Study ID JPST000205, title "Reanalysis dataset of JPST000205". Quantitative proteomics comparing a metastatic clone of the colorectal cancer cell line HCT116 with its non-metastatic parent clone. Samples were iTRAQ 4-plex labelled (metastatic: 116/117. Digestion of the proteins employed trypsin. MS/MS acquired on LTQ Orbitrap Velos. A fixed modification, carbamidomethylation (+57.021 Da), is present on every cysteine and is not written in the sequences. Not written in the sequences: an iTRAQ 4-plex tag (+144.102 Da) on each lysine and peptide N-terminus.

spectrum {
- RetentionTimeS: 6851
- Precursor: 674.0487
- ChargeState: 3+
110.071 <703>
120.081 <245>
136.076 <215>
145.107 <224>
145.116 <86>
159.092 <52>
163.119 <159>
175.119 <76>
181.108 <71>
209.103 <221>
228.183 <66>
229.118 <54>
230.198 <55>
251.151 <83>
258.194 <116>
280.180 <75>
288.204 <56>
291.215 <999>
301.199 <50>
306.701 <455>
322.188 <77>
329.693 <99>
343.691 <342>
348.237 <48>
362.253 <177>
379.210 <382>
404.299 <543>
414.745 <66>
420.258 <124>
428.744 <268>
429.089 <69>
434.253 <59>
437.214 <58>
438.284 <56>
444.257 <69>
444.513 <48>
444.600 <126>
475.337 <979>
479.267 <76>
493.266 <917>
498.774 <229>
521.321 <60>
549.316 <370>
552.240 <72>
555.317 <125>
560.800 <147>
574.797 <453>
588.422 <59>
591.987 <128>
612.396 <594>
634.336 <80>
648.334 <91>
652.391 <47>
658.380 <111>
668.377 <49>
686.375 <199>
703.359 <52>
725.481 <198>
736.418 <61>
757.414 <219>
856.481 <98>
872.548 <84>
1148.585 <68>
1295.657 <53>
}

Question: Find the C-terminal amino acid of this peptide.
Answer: Lysine, written K.

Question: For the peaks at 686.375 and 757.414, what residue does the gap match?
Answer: The gap is 71.039, which matches alanine (A), residue mass 71.037.

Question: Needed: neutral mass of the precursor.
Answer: 2019.124 Da, found by subtracting 1.00728 from the m/z and multiplying the difference by 3.

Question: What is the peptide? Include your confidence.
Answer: LYQHAVEYFLHAIK
Est. probability: 99%
Could also be: n/a

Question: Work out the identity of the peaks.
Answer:
110.07	H immonium
120.08	F immonium
136.08	Y immonium
145.11	whole tag
181.11	int(HA-CO)
209.10	int(HA)
229.12	int(VE)
230.20	a1
251.15	int(LH)
258.19	b1
291.22	y1
306.70	y4++
322.19	int(LHA)
343.69	b4++
379.21	b5++
404.30	y2
428.74	b6++
437.21	int(HAVE)
475.34	y3
493.27	b7++
521.32	a3
549.32	b3
574.80	b8++
612.40	y4
648.33	b9++
658.38	a4
668.38	prec-NH3+++
686.38	b4
725.48	y5
736.42	y11++
757.41	b5
856.48	b6
872.55	y6
1148.59	b8
1295.66	b9